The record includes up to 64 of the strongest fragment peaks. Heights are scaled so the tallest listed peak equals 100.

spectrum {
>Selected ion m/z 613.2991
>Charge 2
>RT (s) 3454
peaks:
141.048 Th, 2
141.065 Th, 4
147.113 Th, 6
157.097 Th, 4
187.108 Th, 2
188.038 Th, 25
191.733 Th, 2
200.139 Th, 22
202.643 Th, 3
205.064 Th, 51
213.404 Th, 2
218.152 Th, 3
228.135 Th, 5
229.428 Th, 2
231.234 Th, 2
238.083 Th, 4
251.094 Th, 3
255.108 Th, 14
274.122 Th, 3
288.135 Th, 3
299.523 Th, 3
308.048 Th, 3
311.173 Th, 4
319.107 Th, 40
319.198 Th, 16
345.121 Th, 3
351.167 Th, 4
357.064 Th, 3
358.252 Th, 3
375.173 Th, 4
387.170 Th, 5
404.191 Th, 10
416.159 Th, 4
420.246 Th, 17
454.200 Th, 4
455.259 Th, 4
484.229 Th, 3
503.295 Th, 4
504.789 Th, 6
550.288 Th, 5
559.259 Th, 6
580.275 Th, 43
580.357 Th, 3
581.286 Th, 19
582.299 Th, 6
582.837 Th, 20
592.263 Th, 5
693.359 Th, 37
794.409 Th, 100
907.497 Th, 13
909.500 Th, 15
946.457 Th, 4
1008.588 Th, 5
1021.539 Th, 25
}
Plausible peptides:
* GM[+15.9949]NITIC[+57.0215]TTAK - firm
Formula: C49H88N14O18S2 | Calculated monoisotopic mass: 1224.5842 Da | Error: -0.5 ppm | Matched intensity: 67% | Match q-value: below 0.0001 | Measured neutral mass: 1224.584 Da | Order not shown by the fragments: G1-M2
Peak annotations:
794.41 y7
205.06 b2
580.28 y5
319.11 b3
693.36 y6
1021.54 y9
200.14 y2-H2O
420.25 y4
319.20 y3
255.11 b3-CH4SO
907.50 y8
147.11 y1
228.14 internal NI
141.07 b2-CH4SO
375.17 internal M[+15.9949]NI
274.12 internal IC[+57.0215]
218.15 y2

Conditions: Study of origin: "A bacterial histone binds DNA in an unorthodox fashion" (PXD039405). Recorded for this sample: organism: Bdellovibrio bacteriovorus; material: cells; extract: whole cell extract; method: Q Exactive, HCD, 120 min gradient. Digestion enzyme: trypsin. Tandem mass spectra were obtained by HCD.